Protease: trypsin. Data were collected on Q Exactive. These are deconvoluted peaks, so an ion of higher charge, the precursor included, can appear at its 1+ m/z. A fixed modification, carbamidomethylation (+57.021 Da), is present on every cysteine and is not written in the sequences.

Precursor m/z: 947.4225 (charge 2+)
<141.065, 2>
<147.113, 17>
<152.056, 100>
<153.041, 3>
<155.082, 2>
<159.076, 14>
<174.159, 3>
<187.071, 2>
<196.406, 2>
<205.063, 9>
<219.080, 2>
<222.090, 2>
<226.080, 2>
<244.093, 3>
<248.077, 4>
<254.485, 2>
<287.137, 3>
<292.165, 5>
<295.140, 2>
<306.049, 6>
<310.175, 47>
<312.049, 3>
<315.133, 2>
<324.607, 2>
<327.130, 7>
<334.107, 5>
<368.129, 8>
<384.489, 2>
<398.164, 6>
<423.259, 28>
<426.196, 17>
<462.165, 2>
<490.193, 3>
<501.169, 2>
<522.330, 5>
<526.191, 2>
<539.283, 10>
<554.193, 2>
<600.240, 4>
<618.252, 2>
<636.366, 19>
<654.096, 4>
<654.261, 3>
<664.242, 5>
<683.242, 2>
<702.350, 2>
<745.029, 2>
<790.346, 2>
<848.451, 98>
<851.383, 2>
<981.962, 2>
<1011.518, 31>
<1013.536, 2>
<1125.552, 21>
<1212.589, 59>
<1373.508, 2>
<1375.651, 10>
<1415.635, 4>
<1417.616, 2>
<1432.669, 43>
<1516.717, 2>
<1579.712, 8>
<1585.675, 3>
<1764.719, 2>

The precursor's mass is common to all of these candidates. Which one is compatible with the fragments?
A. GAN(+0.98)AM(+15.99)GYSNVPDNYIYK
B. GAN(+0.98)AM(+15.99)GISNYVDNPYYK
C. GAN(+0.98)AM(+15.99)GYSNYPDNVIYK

It's C: GAN(+0.98)AM(+15.99)GYSNYPDNVIYK.

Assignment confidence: highly likely
Assigned peaks: 147.113: y(1); 310.175: y(2); 423.259: y(3); 522.330: y(4); 636.366: y(5); 848.451: y(7); 1011.518: y(8); 1125.552: y(9); 1212.589: y(10); 1375.651: y(11); 1432.669: y(12); 1579.712: y(13); 244.093: b(3); 315.133: b(4); 462.165: b(5); 292.165: y(2)-H2O; 1415.635: y(12)-NH3; 226.080: b(3)-H2O; 398.164: b(5)-CH4SO; 501.169: b(6)-H2O; 618.252: b(7)-CH4SO; 664.242: b(7)-H2O; 287.137: a(4); 159.076: int. AN(+0.98)-CO; 187.071: int. AN(+0.98); 205.063: int. M(+15.99)G; 219.080: int. AM(+15.99); 327.130: int. PDN; 334.107: int. N(+0.98)AM(+15.99); 368.129: int. M(+15.99)GY; 426.196: int. PDNV; 490.193: int. NYPD; 539.283: int. PDNVI